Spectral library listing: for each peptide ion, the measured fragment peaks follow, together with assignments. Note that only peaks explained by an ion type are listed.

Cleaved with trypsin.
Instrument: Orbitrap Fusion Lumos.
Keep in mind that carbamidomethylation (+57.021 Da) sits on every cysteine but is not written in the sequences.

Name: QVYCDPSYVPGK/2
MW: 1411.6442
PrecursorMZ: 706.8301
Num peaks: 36
129.102 8 y1-H2O
130.086 4 y1-NH3
133.043 5 imm(C(cam))
136.076 33 imm(Y)
147.113 12 y1
155.082 4 internal PG
185.092 6 internal PS
186.124 4 y2-H2O
200.139 38 a2
204.134 23 y2
210.124 7 b2-H2O
211.107 3 b2-NH3
228.134 13 b2
276.065 10 internal CD
283.176 5 y3-H2O
301.187 100 y3
324.102 4 internal YC
330.145 8 internal PSY-H2O
348.155 16 internal PSY
373.186 4 b3-H2O
374.171 5 b3-NH3
391.196 7 b3
400.255 13 y4
439.127 14 internal YCD
447.225 9 internal PSYV
463.182 3 internal DPSY
648.243 20 b5-H2O
649.235 7 b5-NH3
698.318 3 precursor-NH3²⁺
747.401 21 y7
832.322 8 b7-H2O
862.424 3 y8
995.387 11 b8-H2O
1022.448 4 y9
1094.457 6 b9-H2O
1185.518 5 y10
Assignment confidence: 99%

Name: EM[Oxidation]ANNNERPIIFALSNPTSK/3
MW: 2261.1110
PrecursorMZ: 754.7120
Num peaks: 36
171.112 7 internal PT-CO
183.149 11 internal PI-CO
199.107 6 internal PT
211.144 7 internal PI
212.102 5 internal NP
213.087 17 b2-CH4SO
216.134 7 y2-H2O
219.113 6 internal FA
234.145 26 y2
259.075 55 b2-H2O
277.085 13 b2
317.181 7 y3-H2O
330.112 15 b3-H2O
332.198 6 internal IFA
335.192 8 y3
414.235 17 y4-H2O
432.246 100 y4
514.238 4 internal NNER
528.286 5 y5-H2O
529.265 8 y5-NH3
546.289 21 y5
633.321 42 y6
746.406 46 y7
817.443 46 y8
957.390 20 b8-H2O
958.003 8 y17²⁺
964.513 49 y9
984.535 8 y18-H2O²⁺
1077.588 16 y10
1167.531 19 b10-H2O
1280.617 12 b11-H2O
1287.730 6 y12
1443.828 9 y13
1686.925 14 y15
1800.968 19 y16
1986.050 59 y18
Assignment confidence: 99%

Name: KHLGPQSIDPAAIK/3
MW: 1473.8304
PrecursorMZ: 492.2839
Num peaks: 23
129.102 26 y1-H2O
130.086 9 y1-NH3
147.113 20 y1
240.134 23 internal PAA
260.197 9 y2
266.161 7 b2
284.125 9 internal DPA
331.235 8 y3
353.220 10 internal PAAI
355.162 19 internal DPAA
361.236 5 b3-H2O
379.245 10 b3
402.272 5 y4
436.266 11 b4
499.324 100 y5
614.351 26 y6
661.374 8 b6
727.435 13 y7
730.397 21 b7-H2O
748.409 18 b7
814.467 26 y8
925.500 5 y9-NH3
976.518 6 b9
Assignment confidence: 99%

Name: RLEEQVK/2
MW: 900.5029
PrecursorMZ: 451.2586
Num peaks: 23
102.055 1 imm(E)
112.087 1 imm(R-NH3)
129.102 15 y1-H2O
130.086 13 y1-NH3
147.113 17 y1
228.172 1 y2-H2O
246.182 6 y2
270.193 3 b2
357.215 2 y3-NH3
371.241 1 a3
399.235 12 b3
500.284 6 a4
503.283 1 y4
511.253 2 b4-NH3
528.278 39 b4
628.341 16 a5
639.311 9 b5-NH3
656.335 65 b5
727.410 42 a6
738.377 2 b6-NH3
745.411 2 y6
755.407 15 b6
901.512 100 precursor
Assignment confidence: 99%

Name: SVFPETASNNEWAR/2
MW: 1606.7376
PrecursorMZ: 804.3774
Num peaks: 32
159.113 17 a2
175.119 11 y1
187.108 15 b2
199.108 13 internal PE-CO
216.098 2 internal NE-CO
227.103 16 internal PE
244.093 2 internal NE
246.156 3 y2
310.141 4 internal PET-H2O
328.152 9 internal PET
374.170 3 internal FPE
399.189 2 internal PETA
432.237 8 y3
445.166 2 internal SNNE
561.278 2 y4
600.261 2 internal PETASN
658.298 3 y5-NH3
675.322 7 y5
711.331 3 y12²⁺
789.365 10 y6
858.387 2 y7-H2O
859.369 2 y7-NH3
876.399 37 y7
947.440 36 y8
1031.458 3 y9-NH3
1048.479 64 y9
1159.514 9 y10-H2O
1177.524 38 y10
1256.566 16 y11-H2O
1257.548 7 y11-NH3
1274.573 100 y11
1421.645 9 y12
Assignment confidence: 99%

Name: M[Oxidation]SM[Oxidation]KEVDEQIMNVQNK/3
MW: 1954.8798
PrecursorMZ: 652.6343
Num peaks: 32
235.074 5 b2
261.155 25 y2
342.176 13 internal NVQ
345.160 10 internal MNV
371.204 15 y3-H2O
372.188 27 y3-NH3
373.136 7 internal DEQ
382.110 7 b3
389.213 20 y3
473.218 5 internal MNVQ
488.281 18 y4
510.205 4 b4
575.247 8 b5-CH4SO
602.323 46 y5
611.251 5 a5
621.238 4 b5-H2O
639.246 20 b5
674.313 14 b6-CH4SO
710.320 5 a6
726.300 37 b12-NH3²⁺
733.365 100 y6
738.315 29 b6
789.342 22 b7-CH4SO
846.447 49 y7
853.347 42 b7
918.381 11 b8-CH4SO
957.475 10 y8-NH3
974.501 4 y8
982.386 59 b8
1046.437 21 b9-CH4SO
1092.428 17 b9-H2O
1110.437 48 b9
Assignment confidence: 99%